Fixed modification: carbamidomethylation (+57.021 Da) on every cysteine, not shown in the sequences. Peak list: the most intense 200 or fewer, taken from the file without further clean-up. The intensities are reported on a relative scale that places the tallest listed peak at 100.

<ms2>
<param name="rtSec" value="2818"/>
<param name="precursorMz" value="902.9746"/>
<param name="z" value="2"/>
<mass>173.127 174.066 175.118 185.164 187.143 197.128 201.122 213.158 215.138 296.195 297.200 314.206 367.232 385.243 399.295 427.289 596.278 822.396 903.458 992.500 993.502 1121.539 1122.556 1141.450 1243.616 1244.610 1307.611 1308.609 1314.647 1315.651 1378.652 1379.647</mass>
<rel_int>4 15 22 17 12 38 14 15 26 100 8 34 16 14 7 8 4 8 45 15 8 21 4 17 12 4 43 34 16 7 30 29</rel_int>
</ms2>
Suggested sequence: ITVIADAEGLAM(+15.99)EQVTK [0.90]
Elemental formula: C77H133N19O28S; Calculated mass: 1803.9288 Da; Precursor error: +3.2 ppm; Explained intensity: 81%; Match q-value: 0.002
Matched peaks: y7 = 822.396, y9 = 992.500, y10 = 1121.539, y12 = 1307.611, y13 = 1378.652, b2 = 215.138, b3 = 314.206, b4 = 427.289, y12-CH4SO = 1243.616, y13-CH4SO = 1314.647, b2-H2O = 197.128, b3-H2O = 296.195, a2 = 187.143, a4 = 399.295, internal-TV-CO = 173.127, internal-VI-CO = 185.164, internal-TV = 201.122, internal-VI = 213.158, internal-TVIA = 385.243, b3-H2O isotope = 297.200, y9 isotope = 993.502, y12-CH4SO isotope = 1244.610, y12 isotope = 1308.609, y13-CH4SO isotope = 1315.651, y13 isotope = 1379.647

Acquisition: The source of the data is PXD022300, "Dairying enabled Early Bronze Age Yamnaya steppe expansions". The sample: organism: Homo sapiens; material: dental calculus (ancient). Peptides were generated by digestion with trypsin. The mass spectrometer used for acquisition was Q Exactive HF.